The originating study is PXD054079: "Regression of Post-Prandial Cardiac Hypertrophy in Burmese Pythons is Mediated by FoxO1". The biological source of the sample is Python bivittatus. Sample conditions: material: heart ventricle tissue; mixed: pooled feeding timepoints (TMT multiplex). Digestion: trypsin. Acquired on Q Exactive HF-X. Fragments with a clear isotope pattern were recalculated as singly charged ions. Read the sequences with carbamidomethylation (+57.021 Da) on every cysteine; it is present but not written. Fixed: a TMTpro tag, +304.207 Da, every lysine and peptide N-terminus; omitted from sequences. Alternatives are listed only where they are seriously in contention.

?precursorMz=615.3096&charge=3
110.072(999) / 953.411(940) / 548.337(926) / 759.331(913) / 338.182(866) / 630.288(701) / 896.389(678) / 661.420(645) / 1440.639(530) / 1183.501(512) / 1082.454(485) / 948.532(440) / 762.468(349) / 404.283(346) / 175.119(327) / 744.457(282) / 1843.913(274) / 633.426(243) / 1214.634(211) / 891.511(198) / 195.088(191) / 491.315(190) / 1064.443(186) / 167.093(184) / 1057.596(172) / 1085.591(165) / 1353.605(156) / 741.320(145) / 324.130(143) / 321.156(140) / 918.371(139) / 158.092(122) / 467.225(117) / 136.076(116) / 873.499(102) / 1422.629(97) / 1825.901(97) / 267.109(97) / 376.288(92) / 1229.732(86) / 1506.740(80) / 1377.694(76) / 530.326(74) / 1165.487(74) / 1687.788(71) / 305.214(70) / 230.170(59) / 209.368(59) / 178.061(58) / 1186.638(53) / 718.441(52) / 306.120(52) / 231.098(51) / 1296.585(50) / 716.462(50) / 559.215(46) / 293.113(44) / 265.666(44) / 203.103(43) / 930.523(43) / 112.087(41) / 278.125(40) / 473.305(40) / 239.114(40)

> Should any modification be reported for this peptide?
None to report.

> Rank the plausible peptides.
VSGLTEGHEYEYR (confidence 99%)

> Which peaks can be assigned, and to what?
110.07 [immonium H] | 953.41 [y7] | 548.34 [b3] | 759.33 [y5] | 338.18 [y2] | 630.29 [y4] | 896.39 [y6] | 661.42 [b4] | 1440.64 [y12] | 1183.50 [y9] | 1082.45 [y8] | 948.53 [b7] | 762.47 [b5] | 404.28 [b1] | 175.12 [y1] | 744.46 [b5-H2O] | 1843.91 [parent] | 633.43 [a4] | 1214.63 [b9] | 891.51 [b6] | 195.09 [int. GH] | 491.32 [b2] | 1064.44 [y8-H2O] | 167.09 [int. GH-CO] | 1057.60 [a8] | 1085.59 [b8] | 1353.61 [y11] | 741.32 [y5-H2O] | 324.13 [int. EGH] | 321.16 [y2-NH3] | 158.09 [y1-NH3] | 467.23 [y3] | 136.08 [immonium Y] | 873.50 [b6-H2O] | 1422.63 [y12-H2O] | 267.11 [int. HE] | 376.29 [a1] | 1506.74 [b11] | 1377.69 [b10] | 530.33 [b3-H2O] | 1165.49 [y9-H2O] | 305.21 [tag ion] | 1186.64 [a9] | 306.12 [int. EGH-H2O] | 231.10 [int. TE] | 1296.59 [y10] | 559.22 [int. HEYE] | 293.11 [int. EY] | 203.10 [int. TE-CO] | 930.52 [b7-H2O] | 112.09 [immonium R-NH3] | 473.31 [b2-H2O] | 239.11 [int. HE-CO]

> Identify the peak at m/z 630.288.
The ion y4 gives the peak at m/z 630.288; it corresponds to the last 4 residues (YEYR), charge 1+.

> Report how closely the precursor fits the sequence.
The theoretical value, m/z 615.3097, yields a relative error of -0.2 ppm.

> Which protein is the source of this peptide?
Titin (TTN, A0A9F5I8Y1), residues 21010 to 21022.